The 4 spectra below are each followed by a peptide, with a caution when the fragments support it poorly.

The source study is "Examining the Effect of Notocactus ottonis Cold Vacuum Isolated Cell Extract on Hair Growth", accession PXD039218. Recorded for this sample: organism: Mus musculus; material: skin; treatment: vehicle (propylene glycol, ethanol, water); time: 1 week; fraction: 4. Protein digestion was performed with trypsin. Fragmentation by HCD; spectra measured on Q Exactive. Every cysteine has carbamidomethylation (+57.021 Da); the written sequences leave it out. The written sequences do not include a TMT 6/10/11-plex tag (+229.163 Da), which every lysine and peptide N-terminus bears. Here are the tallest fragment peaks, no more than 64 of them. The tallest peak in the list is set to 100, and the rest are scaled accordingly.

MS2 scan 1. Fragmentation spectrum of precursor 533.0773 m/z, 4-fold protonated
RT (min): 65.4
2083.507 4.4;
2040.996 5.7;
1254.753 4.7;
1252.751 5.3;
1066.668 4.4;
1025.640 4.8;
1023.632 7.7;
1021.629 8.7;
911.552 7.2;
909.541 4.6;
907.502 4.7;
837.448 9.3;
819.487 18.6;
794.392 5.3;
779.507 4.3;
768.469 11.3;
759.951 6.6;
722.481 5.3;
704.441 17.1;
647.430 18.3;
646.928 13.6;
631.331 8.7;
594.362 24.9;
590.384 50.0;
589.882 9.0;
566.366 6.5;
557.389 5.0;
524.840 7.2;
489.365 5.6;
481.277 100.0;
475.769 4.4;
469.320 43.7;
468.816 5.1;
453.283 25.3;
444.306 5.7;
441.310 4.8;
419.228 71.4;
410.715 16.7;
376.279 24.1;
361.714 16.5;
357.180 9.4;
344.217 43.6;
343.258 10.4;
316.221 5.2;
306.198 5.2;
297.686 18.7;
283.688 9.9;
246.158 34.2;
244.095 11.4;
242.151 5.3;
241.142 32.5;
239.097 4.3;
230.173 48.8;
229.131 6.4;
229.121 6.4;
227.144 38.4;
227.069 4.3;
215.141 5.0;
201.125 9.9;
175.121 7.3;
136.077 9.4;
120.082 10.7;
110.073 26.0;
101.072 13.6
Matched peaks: 376.279 [y1] | 469.320 [y4^2] | 1066.668 [y5] | 590.384 [y6^2] | 646.928 [y7^2] | 704.441 [y8^2] | 768.469 [y9^2] | 344.217 [b1] | 481.277 [b2] | 241.142 [b2^2] | 594.362 [b3] | 297.686 [b3^2] | 361.714 [b4^2] | 837.448 [b5] | 419.228 [b5^2] | 475.769 [b6^2] | 524.840 [y5-H2O^2] | 759.951 [y9-NH3^2] | 410.715 [b5-NH3^2] | 316.221 [a1] | 453.283 [a2] | 566.366 [a3] | 201.125 [internal DI-CO] | 229.121 [internal DI] | 242.151 [internal LQ] | 244.095 [internal QD] | 357.180 [internal LQD] | 101.072 [imm Q] | 110.073 [imm H] | 120.082 [imm F] | 230.173 [tag ion] | 647.430 [y7^2+i]
First choice: NHLQDILEGFKK
Confidence: confident
Not ruled out: n/a

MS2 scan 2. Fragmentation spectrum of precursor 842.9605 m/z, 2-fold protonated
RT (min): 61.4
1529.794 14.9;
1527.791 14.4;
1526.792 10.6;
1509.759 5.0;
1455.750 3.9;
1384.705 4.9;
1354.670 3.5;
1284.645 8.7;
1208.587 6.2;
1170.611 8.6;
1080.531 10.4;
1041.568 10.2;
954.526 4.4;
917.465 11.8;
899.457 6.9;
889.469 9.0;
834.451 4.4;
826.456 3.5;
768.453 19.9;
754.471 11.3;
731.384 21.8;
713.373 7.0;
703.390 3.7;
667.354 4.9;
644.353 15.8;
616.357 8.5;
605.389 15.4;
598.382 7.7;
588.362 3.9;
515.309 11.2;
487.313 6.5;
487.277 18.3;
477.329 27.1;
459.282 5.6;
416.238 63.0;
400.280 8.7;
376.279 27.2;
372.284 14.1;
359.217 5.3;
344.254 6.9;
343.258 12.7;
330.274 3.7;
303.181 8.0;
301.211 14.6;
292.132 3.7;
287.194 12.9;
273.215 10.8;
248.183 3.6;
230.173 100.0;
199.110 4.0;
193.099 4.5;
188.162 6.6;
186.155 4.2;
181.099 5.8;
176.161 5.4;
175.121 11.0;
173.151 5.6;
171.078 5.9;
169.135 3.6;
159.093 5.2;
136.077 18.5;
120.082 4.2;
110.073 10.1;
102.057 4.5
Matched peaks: 376.279 [y1] | 477.329 [y2] | 605.389 [y3] | 768.453 [y4] | 954.526 [y5] | 1041.568 [y6] | 1170.611 [y7] | 1384.705 [y9] | 301.211 [b1] | 416.238 [b2] | 515.309 [b3] | 644.353 [b4] | 731.384 [b5] | 917.465 [b6] | 1080.531 [b7] | 1208.587 [b8] | 588.362 [y3-NH3] | 713.373 [b5-H2O] | 899.457 [b6-H2O] | 273.215 [a1] | 487.313 [a3] | 616.357 [a4] | 703.390 [a5] | 889.469 [a6] | 834.451 [p-NH3^2] | 292.132 [internal YQ] | 102.057 [imm E] | 136.077 [imm Y] | 159.093 [imm W] | 230.173 [tag ion]
First choice: ADVESWYQTK
Confidence: confident
Not ruled out: n/a

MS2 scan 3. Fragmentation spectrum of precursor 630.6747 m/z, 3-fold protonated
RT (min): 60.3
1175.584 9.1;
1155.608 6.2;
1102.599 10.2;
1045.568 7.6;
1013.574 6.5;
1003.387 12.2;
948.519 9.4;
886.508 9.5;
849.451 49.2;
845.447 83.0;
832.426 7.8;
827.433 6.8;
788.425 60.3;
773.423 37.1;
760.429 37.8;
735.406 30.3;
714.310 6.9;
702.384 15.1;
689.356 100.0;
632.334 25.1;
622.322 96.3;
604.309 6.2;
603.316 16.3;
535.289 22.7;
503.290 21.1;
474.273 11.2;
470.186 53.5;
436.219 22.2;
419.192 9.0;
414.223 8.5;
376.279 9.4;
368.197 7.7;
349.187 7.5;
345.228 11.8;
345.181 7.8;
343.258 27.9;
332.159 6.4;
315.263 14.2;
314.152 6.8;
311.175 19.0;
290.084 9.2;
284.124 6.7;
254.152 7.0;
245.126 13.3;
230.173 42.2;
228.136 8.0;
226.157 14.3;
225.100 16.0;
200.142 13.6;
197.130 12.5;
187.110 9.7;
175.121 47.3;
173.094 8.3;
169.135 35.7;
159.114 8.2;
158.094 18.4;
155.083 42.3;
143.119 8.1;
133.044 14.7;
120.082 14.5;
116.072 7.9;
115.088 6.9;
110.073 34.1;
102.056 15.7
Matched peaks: 175.121 [y1] | 349.187 [y3] | 436.219 [y4] | 535.289 [y5] | 622.322 [y6] | 735.406 [y7] | 849.451 [y8] | 948.519 [y9] | 1045.568 [y10] | 1102.599 [y11] | 343.258 [b1] | 503.290 [b2] | 632.334 [b3] | 689.356 [b4] | 788.425 [b5] | 845.447 [b6] | 1155.608 [b9] | 158.094 [y1-NH3] | 245.126 [y2-NH3] | 332.159 [y3-NH3] | 419.192 [y4-NH3] | 604.309 [y6-H2O] | 832.426 [y8-NH3] | 827.433 [b6-H2O] | 315.263 [a1] | 760.429 [a5] | 155.083 [internal GP] | 159.114 [internal SV-CO] | 169.135 [internal PV-CO] | 187.110 [internal SV] | 197.130 [internal PV] | 200.142 [internal NI-CO] | 228.136 [internal NI] | 254.152 [internal VGP] | 290.084 [internal CE] | 311.175 [internal PVN] | 368.197 [internal GPVN] | 102.056 [imm E] | 133.044 [imm C(cam)] | 230.173 [tag ion]
First choice: ICEGVGPVNISVSSSR
Confidence: likely
Not ruled out: LCEGVGPVNISVSSSR (unlikely)

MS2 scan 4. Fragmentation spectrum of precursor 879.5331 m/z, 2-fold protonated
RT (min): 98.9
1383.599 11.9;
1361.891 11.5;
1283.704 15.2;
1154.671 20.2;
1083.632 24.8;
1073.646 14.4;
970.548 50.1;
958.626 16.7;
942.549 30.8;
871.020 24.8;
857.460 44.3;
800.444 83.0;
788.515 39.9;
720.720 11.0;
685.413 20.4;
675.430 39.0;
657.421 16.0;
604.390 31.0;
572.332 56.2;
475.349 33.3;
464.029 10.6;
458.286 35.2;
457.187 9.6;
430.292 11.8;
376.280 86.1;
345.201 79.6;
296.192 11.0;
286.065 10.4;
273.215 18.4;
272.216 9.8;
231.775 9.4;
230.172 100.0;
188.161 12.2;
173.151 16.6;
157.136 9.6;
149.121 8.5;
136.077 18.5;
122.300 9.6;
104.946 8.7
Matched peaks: 376.280 [y1] | 475.349 [y2] | 604.390 [y3] | 675.430 [y4] | 788.515 [y5] | 958.626 [y7] | 1073.646 [y8] | 345.201 [b1] | 458.286 [b2] | 572.332 [b3] | 685.413 [b4] | 800.444 [b5] | 857.460 [b6] | 970.548 [b7] | 1083.632 [b8] | 1154.671 [b9] | 1283.704 [b10] | 657.421 [y4-H2O] | 430.292 [a2] | 942.549 [a7] | 871.020 [p-NH3^2] | 230.172 [tag ion]
First choice: DLNLDGIIAEVK
Confidence: confident
Not ruled out: n/a